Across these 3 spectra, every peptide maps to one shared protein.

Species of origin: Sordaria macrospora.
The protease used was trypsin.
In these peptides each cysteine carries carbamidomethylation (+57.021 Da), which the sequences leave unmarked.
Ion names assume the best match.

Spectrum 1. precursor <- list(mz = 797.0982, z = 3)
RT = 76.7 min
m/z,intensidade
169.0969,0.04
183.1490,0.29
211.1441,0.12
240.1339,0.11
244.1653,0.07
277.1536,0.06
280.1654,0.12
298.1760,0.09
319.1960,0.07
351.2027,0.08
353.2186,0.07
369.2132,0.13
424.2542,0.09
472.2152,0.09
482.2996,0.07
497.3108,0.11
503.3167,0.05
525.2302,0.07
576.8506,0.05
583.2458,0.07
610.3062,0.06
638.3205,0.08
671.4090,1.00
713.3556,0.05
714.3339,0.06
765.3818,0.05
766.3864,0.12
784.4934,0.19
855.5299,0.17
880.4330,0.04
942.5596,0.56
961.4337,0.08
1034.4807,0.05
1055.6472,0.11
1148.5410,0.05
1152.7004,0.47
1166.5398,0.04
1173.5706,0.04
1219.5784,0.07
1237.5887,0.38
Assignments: y3 +ATK at 319.1960; y5 +AI at 503.3167; y7 +PA at 671.4090; y8 +I at 784.4934; y9 +A at 855.5299; y10 +S at 942.5596; y11 +I at 1055.6472; y12 +P at 1152.7004; y12^2 at 576.8506; b2 +LY at 277.1536; b4 +TM[+15.9949] at 525.2302; b5 +I at 638.3205; b6 +Q at 766.3864; b8 +GG at 880.4330; b11 +TAN at 1166.5398; b12 +A at 1237.5887; b10-18 at 1034.4807; b11-18 at 1148.5410; b12-18 at 1219.5784; internal AP at 169.0969; internal PI-28 at 183.1490; internal PI at 211.1441; internal PAA at 240.1339; internal PIS-18 at 280.1654; internal PIS at 298.1760; internal AIPA at 353.2186; internal APIS at 369.2132; internal PAAIA at 424.2542; internal PISAI at 482.2996
Candidate peptides:
1. LYTM[+15.9949]IQGGTANAPISAIPAAIATK, 99%

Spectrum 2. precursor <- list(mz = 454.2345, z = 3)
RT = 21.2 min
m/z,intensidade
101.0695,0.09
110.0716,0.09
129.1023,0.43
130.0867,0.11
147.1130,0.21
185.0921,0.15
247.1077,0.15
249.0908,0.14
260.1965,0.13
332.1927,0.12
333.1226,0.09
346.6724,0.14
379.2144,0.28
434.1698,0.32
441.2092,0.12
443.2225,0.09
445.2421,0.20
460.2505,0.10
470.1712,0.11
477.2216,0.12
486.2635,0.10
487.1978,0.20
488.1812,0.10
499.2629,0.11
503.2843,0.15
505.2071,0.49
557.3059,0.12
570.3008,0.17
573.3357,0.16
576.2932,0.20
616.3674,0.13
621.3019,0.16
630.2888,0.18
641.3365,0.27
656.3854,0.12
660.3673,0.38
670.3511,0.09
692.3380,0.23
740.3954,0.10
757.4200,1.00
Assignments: y1 +K at 147.1130; y3 +NA at 332.1927; y4 +Q at 460.2505; y5 +I at 573.3357; y6 +S at 660.3673; y7 +P at 757.4200; y7^2 at 379.2144; b2 +TM[+15.9949] at 249.0908; b4 +GQ at 434.1698; b5 +A at 505.2071; y1-18 at 129.1023; y1-17 at 130.0867; y4-17 at 443.2225; y7-17 at 740.3954; b2-64 at 185.0921; b5-64 at 441.2092; b5-18 at 487.1978; b5-17 at 488.1812; internal M[+15.9949]GQ at 333.1226; Q immonium at 101.0695
Candidate peptides:
1. TM[+15.9949]GQAVPSIQNAK, 99%

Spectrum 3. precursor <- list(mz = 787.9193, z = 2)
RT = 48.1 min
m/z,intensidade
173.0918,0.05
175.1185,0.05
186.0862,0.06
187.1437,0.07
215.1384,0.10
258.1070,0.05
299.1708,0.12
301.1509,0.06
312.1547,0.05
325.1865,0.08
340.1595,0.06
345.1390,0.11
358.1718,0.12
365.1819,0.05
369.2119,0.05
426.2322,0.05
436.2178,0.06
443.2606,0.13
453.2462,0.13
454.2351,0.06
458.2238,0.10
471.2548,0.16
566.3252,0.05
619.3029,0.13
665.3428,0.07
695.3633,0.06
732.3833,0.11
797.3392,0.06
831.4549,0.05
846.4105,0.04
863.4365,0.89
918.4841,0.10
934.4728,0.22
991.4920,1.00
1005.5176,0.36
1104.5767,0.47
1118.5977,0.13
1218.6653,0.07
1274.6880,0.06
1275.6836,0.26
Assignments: y1 +R at 175.1185; y9 at 863.4365; y10 +A at 934.4728; y11 +G at 991.4920; y12 +I at 1104.5767; y14 +GL at 1274.6880; b2 +TA at 173.0918; b3 +Q at 301.1509; b4 +G at 358.1718; b5 +L at 471.2548; y9-17 at 846.4105; b4-18 at 340.1595; b5-18 at 453.2462; b6-18 at 566.3252; a5 at 443.2606; internal QG at 186.0862; internal QGL at 299.1708
Candidate peptides:
1. TAQGLIGAPAGGFTSAR, 99%

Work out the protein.
Probable glucan endo-1,3-beta-glucosidase eglC (SMACR_00971, A0A8S8ZLF7).

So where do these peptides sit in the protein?
TAQGLIGAPAGGFTSAR (47-63), LYTMIQGGTANAPISAIPAAIATK (64-87), TMGQAVPSIQNAK (253-265).

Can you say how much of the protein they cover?
13%, that is 54 of 407 residues.